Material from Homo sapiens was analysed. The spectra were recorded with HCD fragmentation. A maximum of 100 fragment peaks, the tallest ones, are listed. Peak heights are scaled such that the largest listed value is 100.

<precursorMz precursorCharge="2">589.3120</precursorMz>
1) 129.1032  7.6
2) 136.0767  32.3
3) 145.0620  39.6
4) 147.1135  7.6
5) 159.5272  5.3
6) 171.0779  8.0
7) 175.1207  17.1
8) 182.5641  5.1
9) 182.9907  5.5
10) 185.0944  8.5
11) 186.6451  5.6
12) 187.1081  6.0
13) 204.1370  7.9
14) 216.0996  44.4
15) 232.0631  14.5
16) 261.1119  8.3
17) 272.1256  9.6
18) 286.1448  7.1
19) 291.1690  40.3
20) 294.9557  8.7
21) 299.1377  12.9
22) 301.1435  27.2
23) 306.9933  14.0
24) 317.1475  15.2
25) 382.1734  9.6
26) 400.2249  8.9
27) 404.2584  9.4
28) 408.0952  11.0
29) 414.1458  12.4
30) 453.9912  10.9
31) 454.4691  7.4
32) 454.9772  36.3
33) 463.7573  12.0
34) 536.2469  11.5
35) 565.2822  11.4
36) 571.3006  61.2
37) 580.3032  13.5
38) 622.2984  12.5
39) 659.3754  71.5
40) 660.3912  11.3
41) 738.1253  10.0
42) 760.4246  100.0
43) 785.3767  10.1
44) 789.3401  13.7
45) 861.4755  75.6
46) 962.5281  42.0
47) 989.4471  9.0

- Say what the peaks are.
  y1 +K 147.1135
y2 +G 204.1370
y3 +S 291.1690
y4 +L 404.2584
y7 +APS 659.3754
y8 +T 760.4246
y9 +T 861.4755
y10 +T 962.5281
b2 +SG 145.0620
b3 +A 216.0996
b4 +T 317.1475
y1-18 129.1032
y2-17 187.1081
b4-18 299.1377
p-18^2 580.3032
int. PS 185.0944

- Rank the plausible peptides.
  1. SGATTTAPSLSGK [0.99]

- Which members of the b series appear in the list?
  b2, b3 and b4.

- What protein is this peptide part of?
  Catenin beta-1 (CTNNB1, P35222), residues 37 to 49.

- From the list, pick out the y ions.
  y1, y2, y3, y4, y7, y8, y9 and y10.

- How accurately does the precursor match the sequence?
  Calculated m/z: 589.3066; error: +9.2 ppm.